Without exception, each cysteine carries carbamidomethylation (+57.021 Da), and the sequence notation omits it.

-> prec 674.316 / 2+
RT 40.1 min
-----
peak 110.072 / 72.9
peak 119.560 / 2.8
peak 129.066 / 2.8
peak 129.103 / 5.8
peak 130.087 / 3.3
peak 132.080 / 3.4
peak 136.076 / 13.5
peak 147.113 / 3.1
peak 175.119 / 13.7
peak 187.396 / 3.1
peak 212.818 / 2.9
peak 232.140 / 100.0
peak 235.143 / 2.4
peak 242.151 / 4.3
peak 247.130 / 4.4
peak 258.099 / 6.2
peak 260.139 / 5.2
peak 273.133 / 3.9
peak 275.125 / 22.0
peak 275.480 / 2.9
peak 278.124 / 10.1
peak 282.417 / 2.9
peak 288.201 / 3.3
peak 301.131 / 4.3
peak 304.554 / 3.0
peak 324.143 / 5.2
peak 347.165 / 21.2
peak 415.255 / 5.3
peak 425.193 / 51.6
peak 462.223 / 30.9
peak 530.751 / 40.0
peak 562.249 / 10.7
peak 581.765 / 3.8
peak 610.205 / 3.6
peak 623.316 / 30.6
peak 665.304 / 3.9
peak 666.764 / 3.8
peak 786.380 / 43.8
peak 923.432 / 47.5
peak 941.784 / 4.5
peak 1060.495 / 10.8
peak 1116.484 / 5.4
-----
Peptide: TWHHYYLN[+0.9840]GR (99%)
Modified residues: deamidation on N8
Calculated mass: 1346.6156 Da
Intensity explained: 87%
Bonds covered: 7 of 9
Source protein: Heparanase (HPSE, Q9Y251)
Location: 294-303
Organism: Homo sapiens
Order not shown by the fragments: T1-W2, Y6-L7
Fragment ions:
-----
peak 110.072 / 72.9 [imm. H]
peak 119.560 / 2.8 [?]
peak 129.066 / 2.8 [?]
peak 129.103 / 5.8 [?]
peak 130.087 / 3.3 [?]
peak 132.080 / 3.4 [?]
peak 136.076 / 13.5 [imm. Y]
peak 147.113 / 3.1 [?]
peak 175.119 / 13.7 [y1]
peak 187.396 / 3.1 [?]
peak 212.818 / 2.9 [?]
peak 232.140 / 100.0 [y2]
peak 235.143 / 2.4 [?]
peak 242.151 / 4.3 [?]
peak 247.130 / 4.4 [internal HH-28]
peak 258.099 / 6.2 [?]
peak 260.139 / 5.2 [a2]
peak 273.133 / 3.9 [internal HY-28]
peak 275.125 / 22.0 [internal HH]
peak 275.480 / 2.9 [?]
peak 278.124 / 10.1 [?]
peak 282.417 / 2.9 [?]
peak 288.201 / 3.3 [?]
peak 301.131 / 4.3 [internal HY]
peak 304.554 / 3.0 [?]
peak 324.143 / 5.2 [internal WH]
peak 347.165 / 21.2 [y3]
peak 415.255 / 5.3 [?]
peak 425.193 / 51.6 [b3]
peak 462.223 / 30.9 [y7^2+]
peak 530.751 / 40.0 [y8^2+]
peak 562.249 / 10.7 [b4]
peak 581.765 / 3.8 [?]
peak 610.205 / 3.6 [?]
peak 623.316 / 30.6 [y5]
peak 665.304 / 3.9 [prec-18^2+]
peak 666.764 / 3.8 [?]
peak 786.380 / 43.8 [y6]
peak 923.432 / 47.5 [y7]
peak 941.784 / 4.5 [?]
peak 1060.495 / 10.8 [y8]
peak 1116.484 / 5.4 [b8]
-----

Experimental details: Derived from Homo sapiens. Experimental condition: material: peripheral blood mononuclear cell nuclear extract; treatment: none (nuclear proteome); extract: nuclear extract, FASP digest; method: label-free, SAX fractionation; fraction: SAX pH 5. The spectra were recorded with HCD fragmentation.